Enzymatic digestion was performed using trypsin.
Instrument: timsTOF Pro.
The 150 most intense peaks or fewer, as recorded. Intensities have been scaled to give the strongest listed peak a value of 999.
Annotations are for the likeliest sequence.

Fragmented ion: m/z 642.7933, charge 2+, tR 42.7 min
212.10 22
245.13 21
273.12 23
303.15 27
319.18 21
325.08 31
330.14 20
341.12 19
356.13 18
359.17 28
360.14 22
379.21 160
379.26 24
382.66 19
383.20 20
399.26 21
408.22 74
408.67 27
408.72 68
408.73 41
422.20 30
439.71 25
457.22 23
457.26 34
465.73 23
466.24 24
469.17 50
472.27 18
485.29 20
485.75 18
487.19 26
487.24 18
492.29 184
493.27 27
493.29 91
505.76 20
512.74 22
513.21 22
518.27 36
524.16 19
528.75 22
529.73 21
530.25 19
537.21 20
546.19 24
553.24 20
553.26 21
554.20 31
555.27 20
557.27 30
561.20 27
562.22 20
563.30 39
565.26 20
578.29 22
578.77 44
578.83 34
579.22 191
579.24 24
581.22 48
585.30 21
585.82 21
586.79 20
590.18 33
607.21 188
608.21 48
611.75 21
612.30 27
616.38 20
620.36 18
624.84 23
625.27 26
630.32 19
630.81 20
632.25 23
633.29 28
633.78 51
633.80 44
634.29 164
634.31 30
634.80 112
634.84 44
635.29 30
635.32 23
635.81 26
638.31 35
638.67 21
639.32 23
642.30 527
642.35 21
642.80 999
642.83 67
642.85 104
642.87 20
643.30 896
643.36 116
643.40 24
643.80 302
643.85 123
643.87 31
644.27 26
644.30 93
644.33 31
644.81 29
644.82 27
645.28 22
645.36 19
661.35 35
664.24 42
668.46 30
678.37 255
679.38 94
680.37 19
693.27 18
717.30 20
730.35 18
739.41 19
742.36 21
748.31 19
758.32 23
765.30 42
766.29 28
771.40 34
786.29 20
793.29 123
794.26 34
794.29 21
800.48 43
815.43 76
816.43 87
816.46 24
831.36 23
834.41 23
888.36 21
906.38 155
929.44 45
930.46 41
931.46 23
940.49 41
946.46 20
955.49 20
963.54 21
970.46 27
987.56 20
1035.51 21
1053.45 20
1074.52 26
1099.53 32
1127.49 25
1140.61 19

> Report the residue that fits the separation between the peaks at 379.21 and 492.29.
Here the gap is 113.08, a match for leucine or isoleucine (L/I) with its residue mass of 113.08.

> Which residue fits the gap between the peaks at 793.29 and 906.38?
Observed difference: 113.09. Matching residue: leucine or isoleucine (L/I). Residue mass: 113.08.

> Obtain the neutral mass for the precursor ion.
First m/z − 1.00728, then × 2: 1283.572 Da.

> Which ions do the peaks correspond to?
y3 (379.21); y4 (492.29); y5 (678.37); y6 (815.43); y6++ (408.22); y7 (930.46); y7++ (465.73); b5 (607.21); b6 (793.29); b7 (906.38); b8 (1053.45); y5-NH3 (661.35); y7-NH3++ (457.22); y9-NH3++ (578.77); b5-NH3 (590.18); b7-H2O (888.36); a2 (212.10); a5 (579.22); a6 (765.30); p-H2O++ (633.78); p++ (642.80); int(DDHW) (554.20); y6++ 13C (408.72); y7++ 13C (466.24); y4 13C (493.29); b5 13C (608.21); y5 13C (679.38); a6 13C (766.29); b6 13C (794.29); y7 13C (931.46)

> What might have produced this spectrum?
{"[-17.0265]-QQDDHWLFGR": "99%"}

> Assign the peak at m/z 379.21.
Peak m/z 379.21 -> y3: the last 3 residues (FGR), charge 1+.

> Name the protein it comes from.
Intersectin-1 (XAT740_LOCUS16006, A0A814KTF3, Adineta ricciae), residues 813 to 822 (shared; other genes: 2).